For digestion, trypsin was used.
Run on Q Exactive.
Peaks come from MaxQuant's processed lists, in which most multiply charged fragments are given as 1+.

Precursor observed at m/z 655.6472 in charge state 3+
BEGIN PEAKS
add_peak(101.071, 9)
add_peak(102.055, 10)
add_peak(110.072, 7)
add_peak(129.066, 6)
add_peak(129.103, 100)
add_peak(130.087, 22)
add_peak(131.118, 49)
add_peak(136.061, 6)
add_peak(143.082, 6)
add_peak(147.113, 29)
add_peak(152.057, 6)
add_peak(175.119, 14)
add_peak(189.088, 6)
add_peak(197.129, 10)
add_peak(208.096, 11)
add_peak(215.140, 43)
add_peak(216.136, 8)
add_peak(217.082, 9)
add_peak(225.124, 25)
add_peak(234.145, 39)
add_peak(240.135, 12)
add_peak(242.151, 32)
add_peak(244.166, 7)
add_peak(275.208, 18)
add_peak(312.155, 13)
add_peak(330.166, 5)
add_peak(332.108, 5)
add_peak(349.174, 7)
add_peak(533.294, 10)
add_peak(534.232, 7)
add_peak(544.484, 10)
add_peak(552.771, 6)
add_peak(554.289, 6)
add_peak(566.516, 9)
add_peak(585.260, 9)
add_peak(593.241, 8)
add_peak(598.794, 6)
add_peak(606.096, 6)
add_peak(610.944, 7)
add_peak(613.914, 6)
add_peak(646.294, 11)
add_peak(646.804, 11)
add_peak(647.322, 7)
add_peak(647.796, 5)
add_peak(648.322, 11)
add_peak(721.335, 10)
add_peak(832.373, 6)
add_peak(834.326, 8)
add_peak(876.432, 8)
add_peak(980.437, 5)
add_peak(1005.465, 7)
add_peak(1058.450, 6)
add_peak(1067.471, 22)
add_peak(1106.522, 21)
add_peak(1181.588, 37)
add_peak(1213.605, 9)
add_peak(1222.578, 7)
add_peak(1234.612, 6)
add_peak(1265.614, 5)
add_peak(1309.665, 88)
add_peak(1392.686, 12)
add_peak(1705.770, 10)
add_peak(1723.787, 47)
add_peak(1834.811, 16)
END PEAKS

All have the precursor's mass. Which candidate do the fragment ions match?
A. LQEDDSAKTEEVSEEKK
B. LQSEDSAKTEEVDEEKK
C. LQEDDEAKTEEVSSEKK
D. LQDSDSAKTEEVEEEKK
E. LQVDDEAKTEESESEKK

Answer: B, LQSEDSAKTEEVDEEKK.

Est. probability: 99%
Interpreted peaks:
101.07	immonium Q
102.06	immonium E
129.10	y1-H2O
130.09	y1-NH3
147.11	y1
225.12	b2-NH3
242.15	b2
275.21	y2
312.16	b3-NH3
332.11	internal SED
533.29	y4
648.32	y5
876.43	y7
1005.47	y8
1106.52	y9
1234.61	y10
1392.69	y12
1705.77	y15-H2O
1723.79	y15
1834.81	y16-NH3